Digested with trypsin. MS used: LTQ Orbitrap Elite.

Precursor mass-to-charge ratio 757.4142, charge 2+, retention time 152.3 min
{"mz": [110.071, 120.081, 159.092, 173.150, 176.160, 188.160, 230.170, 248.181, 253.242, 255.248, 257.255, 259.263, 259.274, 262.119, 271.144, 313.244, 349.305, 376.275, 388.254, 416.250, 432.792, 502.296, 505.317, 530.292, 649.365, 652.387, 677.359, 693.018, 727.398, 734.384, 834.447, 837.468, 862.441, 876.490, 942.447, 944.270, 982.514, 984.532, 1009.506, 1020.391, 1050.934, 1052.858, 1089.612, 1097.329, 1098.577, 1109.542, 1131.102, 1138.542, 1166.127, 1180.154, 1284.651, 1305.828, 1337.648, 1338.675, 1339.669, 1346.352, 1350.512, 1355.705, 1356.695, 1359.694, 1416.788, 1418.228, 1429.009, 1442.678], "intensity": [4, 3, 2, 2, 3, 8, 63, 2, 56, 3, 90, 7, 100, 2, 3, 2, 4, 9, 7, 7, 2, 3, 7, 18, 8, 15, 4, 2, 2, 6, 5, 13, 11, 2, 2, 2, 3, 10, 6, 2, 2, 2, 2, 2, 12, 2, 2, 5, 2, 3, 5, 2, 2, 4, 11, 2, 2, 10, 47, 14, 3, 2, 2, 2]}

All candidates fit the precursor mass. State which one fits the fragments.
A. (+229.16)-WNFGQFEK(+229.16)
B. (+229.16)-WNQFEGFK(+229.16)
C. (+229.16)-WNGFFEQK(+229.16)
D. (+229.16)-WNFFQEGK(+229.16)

Option A, (+229.16)-WNFGQFEK(+229.16). Matched b and y ions stand at 13 for A, 6 for B, 7 for C and 8 for D.

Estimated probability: 0.99
What each peak is: imm. F at 120.08, imm. W at 159.09, whole tag at 230.17, y1 at 376.28, a1 at 388.25, b1 at 416.25, a2 at 502.30, y2 at 505.32, b2 at 530.29, a3 at 649.37, y3 at 652.39, b3 at 677.36, b4 at 734.38, a5 at 834.45, y5 at 837.47, b5 at 862.44, y6 at 984.53, b6 at 1009.51, y7 at 1098.58, b7 at 1138.54